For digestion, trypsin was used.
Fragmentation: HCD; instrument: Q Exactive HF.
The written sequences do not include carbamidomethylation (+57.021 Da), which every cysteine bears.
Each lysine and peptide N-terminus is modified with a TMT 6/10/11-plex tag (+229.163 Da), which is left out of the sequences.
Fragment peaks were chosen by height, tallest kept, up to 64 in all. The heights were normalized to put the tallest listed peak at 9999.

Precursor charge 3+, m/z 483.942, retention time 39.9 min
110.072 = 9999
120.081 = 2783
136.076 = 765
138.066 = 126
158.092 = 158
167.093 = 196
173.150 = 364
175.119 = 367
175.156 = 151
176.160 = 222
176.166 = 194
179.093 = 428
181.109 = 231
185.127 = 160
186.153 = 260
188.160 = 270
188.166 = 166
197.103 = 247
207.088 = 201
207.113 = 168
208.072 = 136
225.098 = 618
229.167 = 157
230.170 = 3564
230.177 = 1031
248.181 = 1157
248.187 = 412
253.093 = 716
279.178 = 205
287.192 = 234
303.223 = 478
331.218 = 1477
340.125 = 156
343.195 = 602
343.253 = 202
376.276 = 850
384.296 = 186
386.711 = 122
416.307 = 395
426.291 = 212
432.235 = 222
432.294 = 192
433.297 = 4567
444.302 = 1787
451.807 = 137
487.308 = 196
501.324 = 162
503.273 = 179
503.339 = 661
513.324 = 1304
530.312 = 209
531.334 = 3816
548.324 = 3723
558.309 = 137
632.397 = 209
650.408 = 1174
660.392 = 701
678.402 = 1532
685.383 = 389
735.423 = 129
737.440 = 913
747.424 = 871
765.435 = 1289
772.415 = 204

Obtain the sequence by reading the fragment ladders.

For the precursor at m/z 483.942 in charge state 3+, the neutral mass is 1448.804 Da.

Starting from water plus a proton (19.018), the y series reads from the C-terminus:
y1 376.276: +357.258 = K(+229.16)
y2 433.297: +57.021 = G
y3 548.324: +115.027 = D
y4 685.383: +137.059 = H
y5 772.415: +87.032 = S
MH+ exceeds the last y ion by 677.40, corresponding to a stretch that the mass alone does not identify

b ladder, starting at 1.007 for a proton, read from the N-terminus:
b1 331.218: +330.211 = T with the terminal +229.16
b2 444.302: +113.084 = L/I
b3 531.334: +87.032 = S
b4 678.402: +147.068 = F
b5 765.435: +87.033 = S

Matched peptide: TLSFSHDGK. Calculated mass: 1448.803 Da. The steps do not tell L from I, so the letters chosen there are not shown by the ladders.

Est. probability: 99%
Fragment matches:
110.072,Imm-H
120.081,Imm-F
197.103,int. SH-CO
207.088,int. SH-H2O
225.098,int. SH
230.170,tag ion
253.093,int. HD
303.223,a1
331.218,b1
340.125,int. SHD
343.195,y4++
376.276,y1
386.711,y5++
416.307,a2
426.291,b2-H2O
433.297,y2
444.302,b2
503.339,a3
513.324,b3-H2O
530.312,y3-H2O
531.334,b3
548.324,y3
650.408,a4
660.392,b4-H2O
678.402,b4
685.383,y4
737.440,a5
747.424,b5-H2O
765.435,b5
772.415,y5